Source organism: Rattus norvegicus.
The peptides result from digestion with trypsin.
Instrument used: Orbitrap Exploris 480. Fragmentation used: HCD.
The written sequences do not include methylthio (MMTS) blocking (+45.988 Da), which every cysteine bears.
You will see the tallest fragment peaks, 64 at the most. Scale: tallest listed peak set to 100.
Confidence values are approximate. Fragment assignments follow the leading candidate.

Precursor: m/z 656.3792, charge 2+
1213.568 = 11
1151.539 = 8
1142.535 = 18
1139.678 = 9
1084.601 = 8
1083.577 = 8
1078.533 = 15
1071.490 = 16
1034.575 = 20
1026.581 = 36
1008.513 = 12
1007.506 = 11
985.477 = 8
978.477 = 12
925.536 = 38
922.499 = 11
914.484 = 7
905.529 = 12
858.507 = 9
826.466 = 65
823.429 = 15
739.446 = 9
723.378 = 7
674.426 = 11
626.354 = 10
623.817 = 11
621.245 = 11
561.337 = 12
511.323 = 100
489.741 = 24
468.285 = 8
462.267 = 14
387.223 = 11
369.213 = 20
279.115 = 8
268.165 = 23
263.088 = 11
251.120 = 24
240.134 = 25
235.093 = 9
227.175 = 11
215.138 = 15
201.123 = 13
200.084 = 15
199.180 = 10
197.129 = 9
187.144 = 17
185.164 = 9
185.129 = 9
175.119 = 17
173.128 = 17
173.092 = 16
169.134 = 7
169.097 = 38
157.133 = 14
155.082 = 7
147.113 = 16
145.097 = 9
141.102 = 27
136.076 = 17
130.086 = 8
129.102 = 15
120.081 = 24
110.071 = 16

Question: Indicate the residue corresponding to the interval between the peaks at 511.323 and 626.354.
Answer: Spacing 115.031 -> aspartate (D), residue mass 115.027.

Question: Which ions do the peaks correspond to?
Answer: y(1) +K = 147.113, y(5) = 511.323, y(6) +D = 626.354, y(8) +SL = 826.466, y(9) +V = 925.536, y(10) +T = 1026.581, y(11) +L = 1139.678, b(2) +AT = 173.092, b(4) +LT = 387.223, y(1)-H2O = 129.102, y(1)-NH3 = 130.086, y(11)-H2O(2+) = 561.337, b(2)-H2O = 155.082, b(3)-H2O = 268.165, b(4)-H2O = 369.213, b(5)-H2O = 468.285, a(2) = 145.097

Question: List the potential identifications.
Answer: ATLTVSLDPGPLK
Probability: 99%
Alternatives: none found